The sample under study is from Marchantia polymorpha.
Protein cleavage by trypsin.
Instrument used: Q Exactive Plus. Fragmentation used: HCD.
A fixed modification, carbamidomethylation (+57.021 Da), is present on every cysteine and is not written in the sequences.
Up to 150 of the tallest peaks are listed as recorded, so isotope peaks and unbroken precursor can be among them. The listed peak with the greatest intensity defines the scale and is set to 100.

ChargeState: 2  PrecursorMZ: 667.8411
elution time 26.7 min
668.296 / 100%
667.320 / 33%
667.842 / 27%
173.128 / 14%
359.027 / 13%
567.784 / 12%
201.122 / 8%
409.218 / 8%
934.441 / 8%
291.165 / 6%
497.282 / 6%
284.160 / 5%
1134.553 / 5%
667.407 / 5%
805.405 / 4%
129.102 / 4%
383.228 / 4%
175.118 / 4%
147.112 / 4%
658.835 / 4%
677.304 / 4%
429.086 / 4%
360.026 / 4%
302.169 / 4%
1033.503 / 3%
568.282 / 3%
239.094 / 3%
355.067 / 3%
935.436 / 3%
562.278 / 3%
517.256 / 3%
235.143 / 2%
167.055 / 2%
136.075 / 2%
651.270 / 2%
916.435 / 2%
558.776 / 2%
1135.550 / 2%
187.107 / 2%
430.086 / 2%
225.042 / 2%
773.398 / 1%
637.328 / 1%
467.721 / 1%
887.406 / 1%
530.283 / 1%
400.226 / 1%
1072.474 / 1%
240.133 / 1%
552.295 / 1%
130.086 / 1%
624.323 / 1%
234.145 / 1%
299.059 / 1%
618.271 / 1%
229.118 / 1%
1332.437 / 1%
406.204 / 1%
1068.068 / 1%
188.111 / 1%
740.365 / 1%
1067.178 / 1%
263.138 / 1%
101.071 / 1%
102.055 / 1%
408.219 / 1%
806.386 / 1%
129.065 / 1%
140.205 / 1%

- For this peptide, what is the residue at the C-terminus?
  Lysine, symbol K.

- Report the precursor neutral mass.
  In daltons, 1333.668, from (m/z − 1.00728) × 2.

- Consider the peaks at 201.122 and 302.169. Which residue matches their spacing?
  The distance between the peaks is 101.047, which fits the residue mass of threonine (T), 101.048.

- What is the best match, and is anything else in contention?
  SLTVEKDGVDGSK, almost certain

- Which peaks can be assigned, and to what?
  precursor++ 667.842
a2+ 173.128
y11++ 567.784
b2+ 201.122
y9+ 934.441
y3+ 291.165
b3-H2O+ 284.160
y11+ 1134.553
y8+ 805.405
y1-H2O+ 129.102
b4-H2O+ 383.228
y1+ 147.112
precursor-H2O++ 658.835
y7+ 677.304
b3+ 302.169
y10+ 1033.503
y11++ iso1 568.282
y9+ iso1 935.436
y6+ 562.278
y10++ 517.256
y9-H2O+ 916.435
y11-H2O++ 558.776
y11+ iso1 1135.550
b7+ 773.398
y9++ 467.721
b5+ 530.283
y1-NH3+ 130.086
y12++ 624.323
y2+ 234.145
int(VE) 229.118
immonium E 102.055

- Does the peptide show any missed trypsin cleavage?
  Total missed: 1 (after K6).

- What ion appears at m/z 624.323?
  m/z 624.323 corresponds to y12++, i.e. the last 12 residues (LTVEKDGVDGSK), charge 2+.